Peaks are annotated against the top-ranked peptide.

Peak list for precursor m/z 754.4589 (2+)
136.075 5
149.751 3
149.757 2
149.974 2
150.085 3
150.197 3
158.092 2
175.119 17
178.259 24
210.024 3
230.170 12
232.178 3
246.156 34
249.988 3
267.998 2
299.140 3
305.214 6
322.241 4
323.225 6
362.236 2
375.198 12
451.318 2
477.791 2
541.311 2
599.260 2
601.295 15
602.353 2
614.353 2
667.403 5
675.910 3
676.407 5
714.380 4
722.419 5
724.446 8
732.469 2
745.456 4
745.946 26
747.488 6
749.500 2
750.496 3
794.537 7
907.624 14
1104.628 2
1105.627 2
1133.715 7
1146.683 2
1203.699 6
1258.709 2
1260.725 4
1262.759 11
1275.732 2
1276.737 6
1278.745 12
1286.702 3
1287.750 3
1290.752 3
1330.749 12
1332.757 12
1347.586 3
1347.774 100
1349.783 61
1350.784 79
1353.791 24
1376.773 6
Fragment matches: 175.12 y1, 246.16 y2, 375.20 y3, 601.30 y5, 714.38 y6, 1146.68 y7, 362.24 b1, 794.54 b2, 907.62 b3, 1133.72 b5, 1262.76 b6, 667.40 b7^2, 158.09 y1-NH3, 745.46 p-H2O^2, 745.95 p-NH3^2, 305.21 intact tag
Peptide call: (+304.21)-GK(+304.21)LPEEAR (0.99)
Mods: a TMTpro tag on the N-terminus and a TMTpro tag on K2 | Precursor mass error: +1.1 ppm | Bond coverage: 6 of 7 | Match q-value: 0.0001 | Measured neutral mass: 1506.903 Da

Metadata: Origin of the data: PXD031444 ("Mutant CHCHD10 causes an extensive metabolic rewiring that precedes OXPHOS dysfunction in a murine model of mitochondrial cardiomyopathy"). The sample derives from Mus musculus. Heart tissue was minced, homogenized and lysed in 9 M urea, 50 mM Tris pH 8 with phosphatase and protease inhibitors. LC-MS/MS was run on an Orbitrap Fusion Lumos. Conditions of this sample: material: heart. Digestion was done with trypsin. Acquisition: HCD on Orbitrap Fusion Lumos.